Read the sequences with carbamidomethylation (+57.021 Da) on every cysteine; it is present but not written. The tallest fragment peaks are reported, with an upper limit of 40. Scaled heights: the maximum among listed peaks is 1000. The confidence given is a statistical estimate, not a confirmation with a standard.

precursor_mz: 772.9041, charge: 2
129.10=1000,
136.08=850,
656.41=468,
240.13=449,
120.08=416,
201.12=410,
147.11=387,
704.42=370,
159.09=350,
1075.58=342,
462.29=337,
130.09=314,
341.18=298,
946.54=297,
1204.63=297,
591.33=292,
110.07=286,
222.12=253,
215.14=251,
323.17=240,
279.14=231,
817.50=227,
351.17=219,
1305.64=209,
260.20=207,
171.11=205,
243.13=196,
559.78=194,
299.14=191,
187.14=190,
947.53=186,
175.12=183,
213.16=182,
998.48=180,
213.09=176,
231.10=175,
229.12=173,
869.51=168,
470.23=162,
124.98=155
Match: (-17.03)-QKTEEELLETTLK, probability 0.99
Precursor mass error: -2.9 ppm
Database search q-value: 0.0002
Ions assigned:
129.10=1000 "y1-18",
136.08=850 "n/a",
656.41=468 "n/a",
240.13=449 "b2",
120.08=416 "n/a",
201.12=410 "n/a",
147.11=387 "y1",
704.42=370 "y6",
159.09=350 "n/a",
1075.58=342 "y9",
462.29=337 "y4",
130.09=314 "y1-17",
341.18=298 "b3",
946.54=297 "y8",
1204.63=297 "y10",
591.33=292 "y5",
110.07=286 "n/a",
222.12=253 "b2-18",
215.14=251 "n/a",
323.17=240 "b3-18",
279.14=231 "n/a",
817.50=227 "y7",
351.17=219 "n/a",
1305.64=209 "n/a",
260.20=207 "y2",
171.11=205 "n/a",
243.13=196 "n/a",
559.78=194 "n/a",
299.14=191 "n/a",
187.14=190 "n/a",
947.53=186 "n/a",
175.12=183 "n/a",
213.16=182 "n/a",
998.48=180 "n/a",
213.09=176 "n/a",
231.10=175 "n/a",
229.12=173 "n/a",
869.51=168 "n/a",
470.23=162 "b4",
124.98=155 "n/a"

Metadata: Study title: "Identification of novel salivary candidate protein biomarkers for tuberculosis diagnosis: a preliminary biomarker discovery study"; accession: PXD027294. Sample source (organism): Homo sapiens. Sample conditions: material: saliva. Digestion protease: trypsin. Fragmentation by HCD; spectra measured on Q Exactive.